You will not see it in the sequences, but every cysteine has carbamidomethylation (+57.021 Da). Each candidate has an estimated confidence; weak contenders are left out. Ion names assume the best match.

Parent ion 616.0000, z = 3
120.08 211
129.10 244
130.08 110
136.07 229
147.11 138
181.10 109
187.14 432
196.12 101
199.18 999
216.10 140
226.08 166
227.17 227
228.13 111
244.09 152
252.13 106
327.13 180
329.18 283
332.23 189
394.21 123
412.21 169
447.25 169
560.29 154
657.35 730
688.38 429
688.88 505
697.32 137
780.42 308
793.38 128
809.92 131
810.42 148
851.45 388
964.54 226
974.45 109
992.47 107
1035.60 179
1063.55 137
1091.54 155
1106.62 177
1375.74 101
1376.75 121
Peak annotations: {"136.07": "imm Y", "199.18": "a2", "227.17": "b2", "332.23": "y3", "412.21": "internal PTAAA", "447.25": "y4", "688.38": "y14^2", "688.88": "y14^2+i", "780.42": "y7", "809.92": "y16^2", "810.42": "y16^2+i", "851.45": "y8", "964.54": "y9", "1106.62": "y11", "1375.74": "y14", "1376.75": "y14+i"}
ID: IINEPTAAAIAYGLDKKG picked at isotope +1, probability 0.50; else IIN(+0.98)EPTAAAIAYGLDKKG, probability 0.40
Source protein: Heat shock-related 70 kDa protein 2 (HSPA2, P54652)
Position in protein: 173-190
Observed mass: 1844.978 Da (M+1 peak)

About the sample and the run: Taxon: Homo sapiens. Which fragmentation method? HCD.